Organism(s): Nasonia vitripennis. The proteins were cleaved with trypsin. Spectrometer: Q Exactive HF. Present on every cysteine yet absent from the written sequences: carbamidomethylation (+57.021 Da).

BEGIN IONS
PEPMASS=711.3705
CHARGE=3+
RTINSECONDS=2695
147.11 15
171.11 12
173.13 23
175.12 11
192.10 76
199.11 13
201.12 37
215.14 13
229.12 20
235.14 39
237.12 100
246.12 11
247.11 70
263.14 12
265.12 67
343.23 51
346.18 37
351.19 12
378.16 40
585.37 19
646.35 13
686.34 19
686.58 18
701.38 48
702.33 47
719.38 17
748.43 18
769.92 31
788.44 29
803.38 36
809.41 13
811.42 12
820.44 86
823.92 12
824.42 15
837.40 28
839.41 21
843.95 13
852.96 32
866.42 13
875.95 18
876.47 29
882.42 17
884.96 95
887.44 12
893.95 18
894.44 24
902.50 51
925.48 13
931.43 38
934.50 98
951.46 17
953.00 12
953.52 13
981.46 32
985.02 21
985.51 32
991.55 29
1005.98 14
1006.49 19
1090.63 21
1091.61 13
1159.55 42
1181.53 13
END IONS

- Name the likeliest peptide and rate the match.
  YTVETTM(ox)SLVDKYGGKPVK
Estimated confidence: near certain, 99%

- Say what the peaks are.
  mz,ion
147.11,y(1)
173.13,int. TV-CO
201.12,int. TV
229.12,int. VE
237.12,a(2)
247.11,b(2)-H2O
265.12,b(2)
343.23,y(3)
346.18,b(3)-H2O
585.37,y(6)
719.38,y(13)^2
748.43,y(7)
769.92,y(14)^2
788.44,y(15)-CH4SO^2
811.42,y(15)-H2O^2
820.44,y(15)^2
852.96,y(16)-CH4SO^2
875.95,y(16)-H2O^2
884.96,y(16)^2
902.50,y(17)-CH4SO^2
925.48,y(17)-H2O^2
934.50,y(17)^2
985.02,y(18)^2
991.55,y(9)
1090.63,y(10)

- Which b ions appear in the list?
  b2.

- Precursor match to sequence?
  The error is +1.2 ppm, given a calculated m/z of 711.3696.